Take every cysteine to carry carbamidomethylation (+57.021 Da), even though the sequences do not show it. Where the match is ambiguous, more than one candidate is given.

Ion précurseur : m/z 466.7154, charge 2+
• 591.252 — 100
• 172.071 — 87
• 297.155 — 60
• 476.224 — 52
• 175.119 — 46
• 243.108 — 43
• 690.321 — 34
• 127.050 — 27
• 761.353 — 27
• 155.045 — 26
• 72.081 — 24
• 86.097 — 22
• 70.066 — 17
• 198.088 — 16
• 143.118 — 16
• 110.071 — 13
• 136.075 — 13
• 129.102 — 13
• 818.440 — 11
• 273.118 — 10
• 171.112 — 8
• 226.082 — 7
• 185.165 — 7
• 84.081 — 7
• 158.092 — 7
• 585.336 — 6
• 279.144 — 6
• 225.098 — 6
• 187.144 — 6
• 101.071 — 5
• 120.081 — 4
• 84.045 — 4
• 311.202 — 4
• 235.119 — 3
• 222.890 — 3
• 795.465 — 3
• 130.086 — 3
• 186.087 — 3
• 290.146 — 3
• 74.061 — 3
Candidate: GNAVDWDR (prob. 99%)
Modified residues: none; Molecular formula: C39H57N13O14; Mass error: +1.6 ppm; Share of listed intensity explained: 66%; Order not fixed by the main ion series: G1-N2
What each peak is: imm V (72.081); int. AV-CO (143.118); b(2)-NH3 (155.045); y(1)-NH3 (158.092); int. AV (171.112); b(2) (172.071); y(1) (175.119); int. NA (186.087); b(3)-H2O (225.098); b(3)-NH3 (226.082); b(3) (243.108); y(2)-NH3 (273.118); y(2) (290.146); y(3) (476.224); y(4) (591.252); y(5) (690.321); y(6) (761.353)

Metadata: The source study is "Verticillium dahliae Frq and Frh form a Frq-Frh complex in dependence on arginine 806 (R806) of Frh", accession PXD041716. Source species: Verticillium dahliae JR2. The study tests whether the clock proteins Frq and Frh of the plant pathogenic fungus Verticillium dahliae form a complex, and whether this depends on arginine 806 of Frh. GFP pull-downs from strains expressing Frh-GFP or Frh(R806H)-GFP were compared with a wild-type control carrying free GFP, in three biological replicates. Digestion: trypsin. Acquisition was done on Q Exactive HF. Note that fragments of known charge are reported as if singly charged.